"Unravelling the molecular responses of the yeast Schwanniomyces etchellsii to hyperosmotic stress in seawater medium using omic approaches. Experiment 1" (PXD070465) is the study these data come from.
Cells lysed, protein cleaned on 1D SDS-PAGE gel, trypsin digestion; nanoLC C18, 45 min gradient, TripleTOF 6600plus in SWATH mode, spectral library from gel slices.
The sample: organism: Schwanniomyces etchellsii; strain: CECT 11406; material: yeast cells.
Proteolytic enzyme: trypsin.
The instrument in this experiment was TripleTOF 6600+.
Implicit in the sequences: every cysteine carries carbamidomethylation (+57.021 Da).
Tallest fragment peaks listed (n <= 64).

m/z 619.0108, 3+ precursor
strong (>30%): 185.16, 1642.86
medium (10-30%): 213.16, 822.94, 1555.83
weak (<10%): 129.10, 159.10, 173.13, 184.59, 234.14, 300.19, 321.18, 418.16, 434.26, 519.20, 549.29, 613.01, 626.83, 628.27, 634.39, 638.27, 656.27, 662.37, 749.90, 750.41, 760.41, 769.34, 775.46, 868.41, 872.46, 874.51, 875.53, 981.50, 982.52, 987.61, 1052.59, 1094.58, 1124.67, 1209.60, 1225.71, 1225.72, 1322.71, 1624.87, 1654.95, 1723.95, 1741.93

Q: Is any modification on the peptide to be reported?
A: Negative.

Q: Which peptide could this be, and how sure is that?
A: LVSGGTDTHLVLIDLSSK (very high, 99%)

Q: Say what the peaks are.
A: 129.10 -> y1-H2O+ | 185.16 -> a2+ | 213.16 -> b2+ | 234.14 -> y2+ | 300.19 -> b3+ | 321.18 -> y3+ | 434.26 -> y4+ | 549.29 -> y5+ | 613.01 -> prec-H2O+++ | 662.37 -> y6+ | 775.46 -> y7+ | 868.41 -> b9+ | 981.50 -> b10+ | 987.61 -> y9+ | 1124.67 -> y10+ | 1225.72 -> y11+ | 1555.83 -> y15+ | 1642.86 -> y16+ | 1741.93 -> y17+

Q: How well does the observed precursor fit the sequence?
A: Calculated m/z: 619.0106; error: +0.4 ppm.

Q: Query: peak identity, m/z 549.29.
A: m/z 549.29 is y5+: the last 5 residues (DLSSK), charge 1+.

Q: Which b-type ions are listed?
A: b2, b3, b9 and b10.